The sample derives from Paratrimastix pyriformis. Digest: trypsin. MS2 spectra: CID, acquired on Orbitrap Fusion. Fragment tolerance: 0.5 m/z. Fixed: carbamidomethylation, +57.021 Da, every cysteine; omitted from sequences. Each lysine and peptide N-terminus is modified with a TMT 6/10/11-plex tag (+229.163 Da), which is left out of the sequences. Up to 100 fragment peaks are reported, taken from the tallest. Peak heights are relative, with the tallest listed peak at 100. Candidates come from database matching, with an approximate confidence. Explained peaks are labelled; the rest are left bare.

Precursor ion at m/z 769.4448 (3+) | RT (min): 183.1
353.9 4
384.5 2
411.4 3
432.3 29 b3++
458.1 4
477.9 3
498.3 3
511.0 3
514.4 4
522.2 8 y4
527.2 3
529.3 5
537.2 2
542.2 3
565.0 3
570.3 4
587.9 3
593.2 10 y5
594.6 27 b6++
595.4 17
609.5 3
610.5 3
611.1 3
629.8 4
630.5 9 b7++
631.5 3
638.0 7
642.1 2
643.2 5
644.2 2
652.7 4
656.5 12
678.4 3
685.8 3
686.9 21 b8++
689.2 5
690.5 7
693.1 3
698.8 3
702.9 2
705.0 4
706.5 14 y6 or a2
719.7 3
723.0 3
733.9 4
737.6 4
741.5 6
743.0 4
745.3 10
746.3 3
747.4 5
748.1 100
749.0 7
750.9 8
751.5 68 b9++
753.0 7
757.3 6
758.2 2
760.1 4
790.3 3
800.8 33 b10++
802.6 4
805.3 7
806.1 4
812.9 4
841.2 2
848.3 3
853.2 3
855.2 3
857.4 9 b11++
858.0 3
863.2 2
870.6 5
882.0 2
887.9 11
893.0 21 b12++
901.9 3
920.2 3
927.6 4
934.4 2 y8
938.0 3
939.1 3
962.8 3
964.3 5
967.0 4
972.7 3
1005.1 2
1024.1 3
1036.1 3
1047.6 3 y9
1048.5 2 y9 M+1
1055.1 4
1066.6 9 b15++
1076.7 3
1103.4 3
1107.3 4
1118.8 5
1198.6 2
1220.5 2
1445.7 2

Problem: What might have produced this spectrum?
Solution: {"KFEPLDALEVLASLM(+15.99)R": 0.99}

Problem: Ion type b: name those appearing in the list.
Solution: b3, b6, b7, b8, b9, b10, b11, b12 and b15.

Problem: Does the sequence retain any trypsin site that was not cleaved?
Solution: 1 in total, after K1.

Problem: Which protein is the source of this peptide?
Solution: Ubiquitinconjugating enzyme subfamily protein (PAPYR_6789, A0ABQ8UK41), residues 297 to 312.